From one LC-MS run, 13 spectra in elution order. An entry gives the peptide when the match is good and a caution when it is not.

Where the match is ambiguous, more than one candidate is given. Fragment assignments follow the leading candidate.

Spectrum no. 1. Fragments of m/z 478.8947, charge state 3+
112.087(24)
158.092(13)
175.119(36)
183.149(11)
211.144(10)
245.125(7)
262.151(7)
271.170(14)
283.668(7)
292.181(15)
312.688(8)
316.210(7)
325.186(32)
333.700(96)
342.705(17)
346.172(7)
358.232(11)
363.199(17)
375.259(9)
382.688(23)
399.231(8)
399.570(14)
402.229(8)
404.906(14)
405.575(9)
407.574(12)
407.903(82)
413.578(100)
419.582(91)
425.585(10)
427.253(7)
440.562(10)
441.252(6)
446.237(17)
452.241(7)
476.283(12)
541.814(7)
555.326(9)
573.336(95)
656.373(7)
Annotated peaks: [(175.119, "y1 +R"), (262.151, "y2 +S"), (363.199, "y3 +T"), (476.283, "y4 +L"), (573.336, "y5 +P"), (358.232, "b2 +[iTRAQ4plex]-GR"), (158.092, "y1-NH3"), (245.125, "y2-NH3"), (346.172, "y3-NH3"), (555.326, "y5-H2O"), (656.373, "y6-H3PO4"), (427.253, "b3-H3PO4"), (292.181, "b4-H3PO4(2+)"), (382.688, "b5-H3PO4(2+)"), (446.237, "parent-H3PO4(3+)"), (112.087, "imm. R-NH3")]
Top candidate: [iTRAQ4plex]-GRS[Phospho]RT[Phospho]PLTSR
Match probability: 0.99
Modified residues: an iTRAQ 4-plex tag on the N-terminus, phosphorylation on S3 and phosphorylation on T5
Matched intensity: 34%
Backbone bonds with an ion: 6 of 9

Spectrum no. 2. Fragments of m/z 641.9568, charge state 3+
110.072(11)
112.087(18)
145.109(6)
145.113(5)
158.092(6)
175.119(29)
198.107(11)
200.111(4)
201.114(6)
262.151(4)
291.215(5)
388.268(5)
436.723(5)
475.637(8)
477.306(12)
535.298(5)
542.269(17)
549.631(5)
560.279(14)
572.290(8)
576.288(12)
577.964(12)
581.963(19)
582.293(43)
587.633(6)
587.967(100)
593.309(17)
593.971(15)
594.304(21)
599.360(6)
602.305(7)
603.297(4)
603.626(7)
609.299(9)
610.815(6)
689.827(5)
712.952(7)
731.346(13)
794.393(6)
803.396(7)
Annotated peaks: [(175.119, "y1 +R"), (560.279, "y5"), (158.092, "y1-NH3"), (542.269, "y5-H2O"), (436.723, "y8-H3PO4(2+)"), (689.827, "y14-H3PO4(2+)"), (609.299, "parent-H3PO4(3+)"), (112.087, "imm. R-NH3"), (145.109, "intact tag")]
Top candidate: [iTRAQ4plex]-RM[Oxidation]FGGSGTSS[Phospho]RPSSNR
Match probability: 0.40
Not ruled out: [iTRAQ4plex]-RM[Oxidation]FGGSGTS[Phospho]SRPSSNR, 0.25; [iTRAQ4plex]-RM[Oxidation]FGGS[Phospho]GTSSRPSSNR, 0.10; [iTRAQ4plex]-RM[Oxidation]FGGSGT[Phospho]SSRPSSNR, 0.05
These differ only in where the modification sits.

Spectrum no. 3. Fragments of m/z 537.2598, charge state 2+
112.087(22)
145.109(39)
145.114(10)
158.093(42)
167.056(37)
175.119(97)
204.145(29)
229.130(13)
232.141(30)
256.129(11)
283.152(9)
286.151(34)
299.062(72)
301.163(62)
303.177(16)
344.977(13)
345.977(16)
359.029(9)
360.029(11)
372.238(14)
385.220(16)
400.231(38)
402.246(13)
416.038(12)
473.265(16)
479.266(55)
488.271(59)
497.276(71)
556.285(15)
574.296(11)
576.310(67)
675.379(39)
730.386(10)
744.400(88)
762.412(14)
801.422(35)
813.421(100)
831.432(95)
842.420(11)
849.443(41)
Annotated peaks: [(175.119, "y1 +R"), (303.177, "y3 +GA"), (402.246, "y4 +V"), (576.310, "y6 +SS"), (675.379, "y7 +V"), (232.141, "b1 +[iTRAQ4plex]-S"), (158.093, "y1-NH3"), (229.130, "y2-NH3"), (286.151, "y3-NH3"), (385.220, "y4-NH3"), (744.400, "y8-H3PO4"), (301.163, "b2-H3PO4"), (400.231, "b3-H3PO4"), (574.296, "b5-H3PO4"), (730.386, "b7-H3PO4"), (801.422, "b8-H3PO4"), (204.145, "a1"), (488.271, "parent-H3PO4(2+)"), (112.087, "imm. R-NH3"), (145.109, "intact tag")]
Top candidate: [iTRAQ4plex]-SS[Phospho]VSSVGAR
Match probability: 0.95
Modified residues: an iTRAQ 4-plex tag on the N-terminus and phosphorylation on S2
Matched intensity: 55%
Backbone bonds with an ion: 6 of 8

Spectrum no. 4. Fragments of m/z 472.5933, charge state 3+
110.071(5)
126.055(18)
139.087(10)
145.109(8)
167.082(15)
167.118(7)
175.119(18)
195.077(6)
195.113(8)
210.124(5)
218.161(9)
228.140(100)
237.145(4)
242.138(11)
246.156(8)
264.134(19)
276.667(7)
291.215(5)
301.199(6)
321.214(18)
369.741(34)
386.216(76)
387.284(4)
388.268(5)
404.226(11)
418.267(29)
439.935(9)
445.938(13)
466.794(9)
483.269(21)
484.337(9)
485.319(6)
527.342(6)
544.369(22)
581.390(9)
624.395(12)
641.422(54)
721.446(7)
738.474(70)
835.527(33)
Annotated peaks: [(175.119, "y1 +R"), (544.369, "y3 +PK[iTRAQ4plex]"), (641.422, "y4 +P"), (321.214, "y4(2+)"), (738.474, "y5 +P"), (369.741, "y5(2+)"), (835.527, "y6 +P"), (418.267, "y6(2+)"), (466.794, "y7(2+) +P"), (246.156, "b1 +[iTRAQ4plex]-T"), (527.342, "y3-NH3"), (624.395, "y4-NH3"), (721.446, "y5-NH3"), (386.216, "b3-H3PO4"), (483.269, "b4-H3PO4"), (218.161, "a1"), (439.935, "parent-H3PO4(3+)"), (167.118, "int(PP-CO)"), (195.113, "int(PP)"), (145.109, "intact tag")]
Top candidate: [iTRAQ4plex]-TAS[Phospho]PPPPPK[iTRAQ4plex]R
Match probability: 0.95
Modified residues: an iTRAQ 4-plex tag on the N-terminus, phosphorylation on S3 and an iTRAQ 4-plex tag on K9
Matched intensity: 63%
Backbone bonds with an ion: 7 of 9

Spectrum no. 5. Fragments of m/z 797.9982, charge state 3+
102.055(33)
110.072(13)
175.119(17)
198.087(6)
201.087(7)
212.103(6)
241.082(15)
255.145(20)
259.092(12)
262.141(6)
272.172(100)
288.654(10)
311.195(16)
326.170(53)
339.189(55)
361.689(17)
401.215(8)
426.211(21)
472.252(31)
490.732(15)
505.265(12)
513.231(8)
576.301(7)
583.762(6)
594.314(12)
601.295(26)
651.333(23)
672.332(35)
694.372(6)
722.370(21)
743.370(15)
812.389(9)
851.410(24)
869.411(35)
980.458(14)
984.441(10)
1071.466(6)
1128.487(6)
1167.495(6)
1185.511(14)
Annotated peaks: [(175.119, "y1 +R"), (272.172, "y2 +P"), (401.215, "y3 +E"), (472.252, "y4 +A"), (601.295, "y5 +E"), (672.332, "y6 +A"), (743.370, "y7 +A"), (339.189, "b2 +[iTRAQ4plex]-GH"), (262.141, "b4(2+) +PS"), (594.314, "b5 +A"), (651.333, "b6 +G"), (326.170, "b6(2+)"), (722.370, "b7 +A"), (361.689, "b7(2+)"), (851.410, "b8 +E"), (426.211, "b8(2+)"), (980.458, "b9 +E"), (490.732, "b9(2+)"), (583.762, "b11(2+) +EG"), (255.145, "y2-NH3"), (812.389, "y8-H3PO4"), (869.411, "y9-H3PO4"), (984.441, "y10-H3PO4"), (1071.466, "y11-H3PO4"), (1128.487, "y12-H3PO4"), (1185.511, "y13-H3PO4"), (505.265, "b4-H2O"), (576.301, "b5-H2O"), (288.654, "b5-H2O(2+)"), (311.195, "a2"), (694.372, "a7"), (201.087, "int(AE)"), (241.082, "int(EE-H2O)"), (259.092, "int(EE)"), (513.231, "int(PSAGAE)"), (102.055, "imm. E"), (110.072, "imm. H")]
Top candidate: [iTRAQ4plex]-GHPSAGAEEEGGSDGS[Phospho]AAEAEPR
Match probability: 0.99
Modified residues: an iTRAQ 4-plex tag on the N-terminus and phosphorylation on S16
Matched intensity: 98%
Backbone bonds with an ion: 15 of 22

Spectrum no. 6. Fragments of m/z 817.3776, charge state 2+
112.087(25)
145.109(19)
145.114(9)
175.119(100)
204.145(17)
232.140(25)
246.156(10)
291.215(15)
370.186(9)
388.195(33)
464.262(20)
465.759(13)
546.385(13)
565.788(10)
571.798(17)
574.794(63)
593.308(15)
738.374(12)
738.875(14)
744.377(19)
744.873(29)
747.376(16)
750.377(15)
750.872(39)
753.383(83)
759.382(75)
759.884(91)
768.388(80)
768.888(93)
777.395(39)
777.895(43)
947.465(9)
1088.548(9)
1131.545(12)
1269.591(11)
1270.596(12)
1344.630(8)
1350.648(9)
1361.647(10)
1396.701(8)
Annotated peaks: [(175.119, "y1 +R"), (246.156, "y2 +A"), (464.262, "y4 +FA"), (593.308, "y5 +E"), (574.794, "y10(2+)"), (232.140, "b1 +[iTRAQ4plex]-S"), (947.465, "y8-NH3"), (1131.545, "y10-NH3"), (565.788, "y10-H2O(2+)"), (388.195, "b3-H3PO4"), (1361.647, "b12-H3PO4"), (204.145, "a1"), (768.388, "parent-H3PO4(2+)"), (112.087, "imm. R-NH3"), (145.109, "intact tag"), (768.888, "parent-H3PO4(2+) 13C")]
Top candidate: [iTRAQ4plex]-SSS[Phospho]PSSQREFAAR
Match probability: 0.95
Modified residues: an iTRAQ 4-plex tag on the N-terminus and phosphorylation on S3
Matched intensity: 47%
Backbone bonds with an ion: 6 of 12

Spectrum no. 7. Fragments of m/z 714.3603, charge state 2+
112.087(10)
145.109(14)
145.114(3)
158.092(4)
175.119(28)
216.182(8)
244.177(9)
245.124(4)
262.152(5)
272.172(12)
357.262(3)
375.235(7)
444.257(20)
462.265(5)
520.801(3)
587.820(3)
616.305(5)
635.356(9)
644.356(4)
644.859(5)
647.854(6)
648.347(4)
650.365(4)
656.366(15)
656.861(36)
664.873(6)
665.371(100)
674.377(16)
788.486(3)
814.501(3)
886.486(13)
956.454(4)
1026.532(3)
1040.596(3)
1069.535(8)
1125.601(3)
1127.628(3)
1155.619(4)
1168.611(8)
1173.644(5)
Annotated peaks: [(175.119, "y1 +R"), (262.152, "y2 +S"), (375.235, "y3 +L"), (244.177, "b1 +[iTRAQ4plex]-V"), (357.262, "b2 +L"), (886.486, "b7"), (158.092, "y1-NH3"), (245.124, "y2-NH3"), (444.257, "y4-H3PO4"), (616.305, "y6-H3PO4"), (1155.619, "b10-H3PO4"), (216.182, "a1"), (665.371, "parent-H3PO4(2+)"), (112.087, "imm. R-NH3"), (145.109, "intact tag")]
Top candidate: [iTRAQ4plex]-VLSNRGDS[Phospho]LSR
Match probability: 0.99
Modified residues: an iTRAQ 4-plex tag on the N-terminus and phosphorylation on S8
Matched intensity: 57%
Backbone bonds with an ion: 6 of 10

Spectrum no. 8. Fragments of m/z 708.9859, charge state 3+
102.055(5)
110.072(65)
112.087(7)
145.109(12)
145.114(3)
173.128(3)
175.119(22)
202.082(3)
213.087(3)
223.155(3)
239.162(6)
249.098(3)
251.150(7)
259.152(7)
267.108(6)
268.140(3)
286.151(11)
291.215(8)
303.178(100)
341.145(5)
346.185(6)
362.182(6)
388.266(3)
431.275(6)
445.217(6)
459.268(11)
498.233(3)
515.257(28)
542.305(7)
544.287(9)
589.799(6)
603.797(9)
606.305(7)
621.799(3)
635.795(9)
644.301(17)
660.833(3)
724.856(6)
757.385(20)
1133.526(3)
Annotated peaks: [(175.119, "y1 +R"), (303.178, "y2 +Q"), (515.257, "y4 +PD"), (644.301, "y5 +E"), (757.385, "y6 +L"), (259.152, "b1 +[iTRAQ4plex]-N"), (346.185, "b2 +S"), (459.268, "b3 +L"), (606.305, "b4 +M[Oxidation]"), (286.151, "y2-NH3"), (498.233, "y4-NH3"), (542.305, "b4-CH4SO"), (1133.526, "b9-H3PO4"), (635.795, "b10-H3PO4(2+)"), (431.275, "a3"), (213.087, "int(PD)"), (223.155, "int(HL-CO)"), (249.098, "int(EH-H2O)"), (251.150, "int(HL)"), (267.108, "int(EH)"), (341.145, "int(PDQ)"), (102.055, "imm. E"), (110.072, "imm. H"), (112.087, "imm. R-NH3"), (145.109, "intact tag")]
Top candidate: [iTRAQ4plex]-NSLM[Oxidation]S[Phospho]LSEEHLEPDQR
Match probability: 0.50
Not ruled out: [iTRAQ4plex]-NSLM[Oxidation]SLS[Phospho]EEHLEPDQR, 0.45
These differ only in where the modification sits.

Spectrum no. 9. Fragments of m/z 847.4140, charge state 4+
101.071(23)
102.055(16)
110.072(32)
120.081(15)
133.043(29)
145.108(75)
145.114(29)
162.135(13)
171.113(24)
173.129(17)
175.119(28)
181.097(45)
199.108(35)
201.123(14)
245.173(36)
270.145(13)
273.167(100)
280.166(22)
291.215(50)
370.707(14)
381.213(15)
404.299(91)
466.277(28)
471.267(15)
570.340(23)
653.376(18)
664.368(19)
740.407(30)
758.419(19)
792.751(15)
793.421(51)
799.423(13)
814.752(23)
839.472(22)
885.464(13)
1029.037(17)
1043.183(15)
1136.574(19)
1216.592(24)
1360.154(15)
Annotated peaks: [(291.215, "y1 +K[iTRAQ4plex]"), (404.299, "y2 +I"), (273.167, "b1 +[iTRAQ4plex]-Q"), (471.267, "b3 +PT"), (570.340, "b4 +V"), (758.419, "b6 +TS"), (280.166, "y4-NH3(2+)"), (664.368, "y11-H3PO4(2+)"), (885.464, "y15-H3PO4(2+)"), (1136.574, "y20-H3PO4(2+)"), (1216.592, "y21-H3PO4(2+)"), (1360.154, "y24-H3PO4(2+)"), (653.376, "b5-H2O"), (740.407, "b6-H2O"), (839.472, "b7-H2O"), (245.173, "a1"), (171.113, "int(PT-CO)"), (173.129, "int(TV-CO)"), (181.097, "int(PT-H2O)"), (199.108, "int(PT)"), (201.123, "int(TV)"), (101.071, "imm. Q"), (102.055, "imm. E"), (133.043, "imm. C(cam)"), (145.108, "intact tag")]
Top candidate: [iTRAQ4plex]-QPTVTSVC[Carbamidomethyl]SESAQELAEGQRRGS[Phospho]QGDIK[iTRAQ4plex]
Match probability: 0.85
Modified residues: an iTRAQ 4-plex tag on the N-terminus, carbamidomethylation on C8, phosphorylation on S23 and an iTRAQ 4-plex tag on K28
Matched intensity: 71%
Backbone bonds with an ion: 6 of 27

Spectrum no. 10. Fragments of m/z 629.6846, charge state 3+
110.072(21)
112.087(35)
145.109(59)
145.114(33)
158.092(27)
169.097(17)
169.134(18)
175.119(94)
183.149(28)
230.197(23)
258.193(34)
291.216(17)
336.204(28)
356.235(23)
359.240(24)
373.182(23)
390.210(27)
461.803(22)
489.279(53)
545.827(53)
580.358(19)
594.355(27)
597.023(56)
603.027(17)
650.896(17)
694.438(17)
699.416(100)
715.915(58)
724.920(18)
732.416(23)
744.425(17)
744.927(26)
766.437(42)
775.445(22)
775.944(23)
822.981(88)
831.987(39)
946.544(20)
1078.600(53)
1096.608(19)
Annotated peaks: [(175.119, "y1 +R"), (390.210, "y4 +SGA"), (489.279, "y5 +V"), (699.416, "y7 +PI"), (258.193, "b1 +[iTRAQ4plex]-L"), (359.240, "b2 +T"), (356.235, "b5(2+) +PVR"), (158.092, "y1-NH3"), (373.182, "y4-NH3"), (1078.600, "y12-H3PO4"), (715.915, "y15-H3PO4(2+)"), (766.437, "y16-H3PO4(2+)"), (694.438, "b5-NH3"), (545.827, "b10-H3PO4(2+)"), (594.355, "b11-H3PO4(2+)"), (650.896, "b12-H3PO4(2+)"), (230.197, "a1"), (597.023, "parent-H3PO4(3+)"), (169.097, "int(PA)"), (112.087, "imm. R-NH3"), (145.109, "intact tag")]
Top candidate: [iTRAQ4plex]-LTPVRPAAAS[Phospho]PIVSGAR
Match probability: 0.99
Modified residues: an iTRAQ 4-plex tag on the N-terminus and phosphorylation on S10
Matched intensity: 63%
Backbone bonds with an ion: 7 of 16

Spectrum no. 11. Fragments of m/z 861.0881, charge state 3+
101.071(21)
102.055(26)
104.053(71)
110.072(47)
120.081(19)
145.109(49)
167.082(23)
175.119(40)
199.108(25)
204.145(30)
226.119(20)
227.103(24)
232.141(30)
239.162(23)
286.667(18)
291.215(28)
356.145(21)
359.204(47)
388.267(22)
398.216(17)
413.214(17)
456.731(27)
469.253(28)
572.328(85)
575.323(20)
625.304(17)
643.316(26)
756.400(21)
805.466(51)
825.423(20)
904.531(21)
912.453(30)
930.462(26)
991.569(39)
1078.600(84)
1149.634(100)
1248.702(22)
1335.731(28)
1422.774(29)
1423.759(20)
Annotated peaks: [(175.119, "y1 +R"), (359.204, "y3 +PS"), (805.466, "y6 +SSK[iTRAQ4plex]"), (904.531, "y7 +V"), (991.569, "y8 +S"), (1078.600, "y9 +S"), (1149.634, "y10 +A"), (575.323, "y10(2+)"), (1248.702, "y11 +V"), (1335.731, "y12 +S"), (1422.774, "y13 +S"), (232.141, "b1 +[iTRAQ4plex]-S"), (398.216, "b3-H3PO4"), (469.253, "b4-H3PO4"), (643.316, "b6-H3PO4"), (756.400, "b7-H3PO4"), (930.462, "b9-H3PO4"), (204.145, "a1"), (104.053, "imm. M"), (145.109, "intact tag")]
Top candidate: [iTRAQ4plex]-SPS[Phospho]ASSLSSMSSVASSVSSK[iTRAQ4plex]PSR
Match probability: 0.65
Not ruled out: [iTRAQ4plex]-SPSAS[Phospho]SLSSMSSVASSVSSK[iTRAQ4plex]PSR, 0.20; [iTRAQ4plex]-SPSASS[Phospho]LSSMSSVASSVSSK[iTRAQ4plex]PSR, 0.10
These differ only in where the modification sits.

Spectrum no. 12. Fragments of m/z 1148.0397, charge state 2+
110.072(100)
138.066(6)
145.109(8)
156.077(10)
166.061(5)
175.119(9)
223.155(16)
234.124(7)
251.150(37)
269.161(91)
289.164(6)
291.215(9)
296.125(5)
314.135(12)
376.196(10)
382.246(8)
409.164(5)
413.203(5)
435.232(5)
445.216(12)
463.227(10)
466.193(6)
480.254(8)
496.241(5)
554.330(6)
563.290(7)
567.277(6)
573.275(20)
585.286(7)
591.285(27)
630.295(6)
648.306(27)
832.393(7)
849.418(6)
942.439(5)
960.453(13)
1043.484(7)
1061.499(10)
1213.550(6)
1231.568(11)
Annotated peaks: [(269.161, "y2 +HL"), (382.246, "y3 +I"), (554.330, "y5 +TA"), (289.164, "b2 +[iTRAQ4plex]-GS"), (376.196, "b3 +S"), (463.227, "b4 +S"), (591.285, "b5 +Q"), (648.306, "b6 +G"), (832.393, "b8 +PS"), (960.453, "b9 +Q"), (1061.499, "b10 +T"), (251.150, "y2-H2O"), (445.216, "b4-H2O"), (573.275, "b5-H2O"), (630.295, "b6-H2O"), (942.439, "b9-H2O"), (1043.484, "b10-H2O"), (1231.568, "b12-H3PO4"), (435.232, "a4"), (563.290, "a5"), (296.125, "int(PTD-H2O)"), (314.135, "int(PTD)"), (413.203, "int(PTDV)"), (585.286, "int(PTDVTA)"), (110.072, "imm. H"), (145.109, "intact tag")]
Top candidate: [iTRAQ4plex]-GSSSQGPSQTST[Phospho]PTDVTAIHL
Match probability: 0.60
Not ruled out: [iTRAQ4plex]-GSSSQGPSQTS[Phospho]TPTDVTAIHL, 0.25; [iTRAQ4plex]-GSSSQGPSQTSTPT[Phospho]DVTAIHL, 0.10
These differ only in where the modification sits.

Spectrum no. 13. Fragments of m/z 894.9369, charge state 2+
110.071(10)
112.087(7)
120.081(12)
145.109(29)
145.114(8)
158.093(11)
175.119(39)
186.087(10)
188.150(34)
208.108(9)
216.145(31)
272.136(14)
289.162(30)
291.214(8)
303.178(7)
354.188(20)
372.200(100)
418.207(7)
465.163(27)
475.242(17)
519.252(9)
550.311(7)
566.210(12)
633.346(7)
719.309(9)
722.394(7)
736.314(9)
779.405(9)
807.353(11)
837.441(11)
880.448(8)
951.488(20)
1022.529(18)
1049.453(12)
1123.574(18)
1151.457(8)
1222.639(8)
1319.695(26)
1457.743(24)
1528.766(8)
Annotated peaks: [(175.119, "y1 +R"), (289.162, "y2 +N"), (418.207, "y3 +E"), (519.252, "y4 +T"), (779.405, "y6 +FI"), (880.448, "y7 +T"), (951.488, "y8 +A"), (1022.529, "y9 +A"), (1123.574, "y10 +T"), (1222.639, "y11 +V"), (1319.695, "y12 +P"), (216.145, "b1 +[iTRAQ4plex]-A"), (303.178, "b2 +S"), (158.093, "y1-NH3"), (272.136, "y2-NH3"), (372.200, "b3-H3PO4"), (188.150, "a1"), (112.087, "imm. R-NH3"), (120.081, "imm. F"), (145.109, "intact tag")]
Top candidate: [iTRAQ4plex]-ASS[Phospho]PVTAATFITENR
Match probability: 0.99
Modified residues: an iTRAQ 4-plex tag on the N-terminus and phosphorylation on S3
Matched intensity: 65%
Backbone bonds with an ion: 13 of 14

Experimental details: The sample comes from Mus musculus. Sample conditions: material: primary astrocytes; extract: singly phosphorylated peptides; fraction: 2. Proteolysis: trypsin. Analysis was carried out on Q Exactive.